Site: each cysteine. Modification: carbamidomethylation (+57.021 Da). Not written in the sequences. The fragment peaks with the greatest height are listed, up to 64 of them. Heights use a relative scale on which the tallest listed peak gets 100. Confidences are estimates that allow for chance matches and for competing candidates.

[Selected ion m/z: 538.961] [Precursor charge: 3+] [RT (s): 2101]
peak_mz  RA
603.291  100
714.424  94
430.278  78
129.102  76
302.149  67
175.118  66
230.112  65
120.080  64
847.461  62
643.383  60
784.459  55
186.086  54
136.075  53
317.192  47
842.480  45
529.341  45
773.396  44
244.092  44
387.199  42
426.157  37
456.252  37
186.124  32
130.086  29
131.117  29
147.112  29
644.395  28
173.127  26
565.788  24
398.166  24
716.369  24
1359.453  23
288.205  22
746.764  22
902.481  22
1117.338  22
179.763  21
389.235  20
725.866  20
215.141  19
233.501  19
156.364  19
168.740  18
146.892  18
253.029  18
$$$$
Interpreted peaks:
175.118 y1
317.192 y3
430.278 y4
529.341 y5
643.383 y6
714.424 y7
842.480 y8
456.252 b4
603.291 b5
302.149 b5(2+)
716.369 b6
773.396 b7
387.199 b7(2+)
186.086 int GQ
Top candidate: RLDAM[+15.9949]LGQANVLAAR, probability 0.99
Elemental formula: C67H119N23O21S | Calculated monoisotopic mass: 1613.8672 Da | Explained intensity: 46% | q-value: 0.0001 | Protein: TPR_REGION domain-containing protein (tftc-3, Q95PV7) | Position in protein: 251-265 | Measured neutral mass: 1613.861 Da | Stretches of unproven order: R1-A4

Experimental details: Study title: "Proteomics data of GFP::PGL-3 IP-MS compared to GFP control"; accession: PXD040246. Sample source (organism): Caenorhabditis elegans. Recorded for this sample: material: embryos; treatment: heat stress (26 °C); extract: GFP-Trap immunoprecipitation. The sample was digested using trypsin. Precursors were fragmented using HCD; instrument: Orbitrap Exploris 480.